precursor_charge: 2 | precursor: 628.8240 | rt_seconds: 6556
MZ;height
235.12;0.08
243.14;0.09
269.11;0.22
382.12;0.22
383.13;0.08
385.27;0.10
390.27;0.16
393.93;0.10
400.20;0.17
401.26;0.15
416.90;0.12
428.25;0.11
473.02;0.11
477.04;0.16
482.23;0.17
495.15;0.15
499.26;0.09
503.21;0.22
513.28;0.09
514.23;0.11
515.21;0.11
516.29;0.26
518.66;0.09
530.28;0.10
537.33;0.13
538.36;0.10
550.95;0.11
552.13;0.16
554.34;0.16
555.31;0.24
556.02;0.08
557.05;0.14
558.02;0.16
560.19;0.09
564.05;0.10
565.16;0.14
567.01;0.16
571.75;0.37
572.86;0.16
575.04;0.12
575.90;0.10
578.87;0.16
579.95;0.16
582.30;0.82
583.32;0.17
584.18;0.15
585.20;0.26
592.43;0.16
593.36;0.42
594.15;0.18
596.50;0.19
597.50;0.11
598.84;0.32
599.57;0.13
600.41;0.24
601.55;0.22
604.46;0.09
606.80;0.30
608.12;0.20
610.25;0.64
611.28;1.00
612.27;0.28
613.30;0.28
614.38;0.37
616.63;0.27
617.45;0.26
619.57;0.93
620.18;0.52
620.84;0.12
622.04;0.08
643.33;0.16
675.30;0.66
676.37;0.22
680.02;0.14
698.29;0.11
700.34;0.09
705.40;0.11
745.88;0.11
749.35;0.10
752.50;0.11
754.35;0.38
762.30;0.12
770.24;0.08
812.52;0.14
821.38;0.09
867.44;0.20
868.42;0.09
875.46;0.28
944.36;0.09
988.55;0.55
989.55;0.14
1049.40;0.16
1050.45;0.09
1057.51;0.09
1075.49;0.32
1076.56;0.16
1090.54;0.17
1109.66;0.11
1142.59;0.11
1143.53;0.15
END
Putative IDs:
* LEFLGDSILSY, 99%
Modifications: none
Molecular formula: C59H89N11O19
Error: -0.1 ppm
Matched intensity: 31%
Protein's organism: Escherichia coli
Observed mass: 1255.633 Da
Specificity: one end was not made by the enzyme
Peak annotations:
y2: 269.11
y3: 382.12
y5: 582.30
y7: 754.35
y8: 867.44
y10: 1143.53
b2: 243.14
b3: 390.27
b4: 503.21
b6: 675.30
b7: 762.30
b8: 875.46
b9: 988.55
b10: 1075.49
b10-H2O: 1057.51
precursor-H2O++: 619.57
y5 isotope: 583.32
b6 isotope: 676.37
y8 isotope: 868.42
b9 isotope: 989.55
b10 isotope: 1076.56

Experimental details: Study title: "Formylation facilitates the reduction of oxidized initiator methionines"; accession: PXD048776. The sample was taken from Escherichia coli. Conditions of this sample: method: C18 nanoLC, Orbitrap Fusion Lumos, positive mode, DDA CID. The enzyme used for digestion was trypsin. The method of fragmentation was CID. Low-resolution MS/MS; allow 0.5 m/z on fragment masses.